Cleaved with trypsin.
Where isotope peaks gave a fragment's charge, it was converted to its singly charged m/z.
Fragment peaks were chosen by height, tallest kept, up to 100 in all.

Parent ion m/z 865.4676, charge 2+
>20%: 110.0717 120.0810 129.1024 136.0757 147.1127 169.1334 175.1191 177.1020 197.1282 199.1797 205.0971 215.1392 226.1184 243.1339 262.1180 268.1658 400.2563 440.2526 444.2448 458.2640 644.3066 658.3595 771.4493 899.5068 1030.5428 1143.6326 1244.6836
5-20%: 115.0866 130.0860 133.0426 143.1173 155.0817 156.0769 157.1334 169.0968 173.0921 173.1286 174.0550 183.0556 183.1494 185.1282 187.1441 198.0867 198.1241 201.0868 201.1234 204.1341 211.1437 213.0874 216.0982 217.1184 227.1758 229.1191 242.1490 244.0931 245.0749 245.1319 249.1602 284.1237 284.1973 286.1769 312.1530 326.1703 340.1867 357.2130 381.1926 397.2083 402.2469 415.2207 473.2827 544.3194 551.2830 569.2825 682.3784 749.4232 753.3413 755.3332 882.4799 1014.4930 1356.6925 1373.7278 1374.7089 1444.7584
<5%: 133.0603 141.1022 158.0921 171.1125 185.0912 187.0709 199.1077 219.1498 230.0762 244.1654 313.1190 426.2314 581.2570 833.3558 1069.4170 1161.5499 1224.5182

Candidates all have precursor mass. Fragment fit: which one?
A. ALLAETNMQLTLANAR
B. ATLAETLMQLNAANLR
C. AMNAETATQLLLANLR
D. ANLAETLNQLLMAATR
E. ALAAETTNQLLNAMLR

Final answer: B, ATLAETLMQLNAANLR. b and y ions matched: 3 for A, 15 for B, 3 for C, 1 for D and 2 for E.

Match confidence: very strong, 99%
Annotated peaks: 155.0817 -> b(2)-H2O | 158.0921 -> y(1)-NH3 | 173.0921 -> b(2) | 175.1191 -> y(1) | 268.1658 -> b(3)-H2O | 286.1769 -> b(3) | 357.2130 -> b(4) | 402.2469 -> y(3) | 415.2207 -> int(TLAE) | 473.2827 -> y(4) | 544.3194 -> y(5) | 658.3595 -> y(6) | 682.3784 -> b(7)-H2O | 771.4493 -> y(7) | 882.4799 -> y(8)-NH3 | 899.5068 -> y(8) | 1030.5428 -> y(9) | 1143.6326 -> y(10) | 1244.6836 -> y(11) | 1356.6925 -> y(12)-NH3 | 1373.7278 -> y(12) | 1444.7584 -> y(13)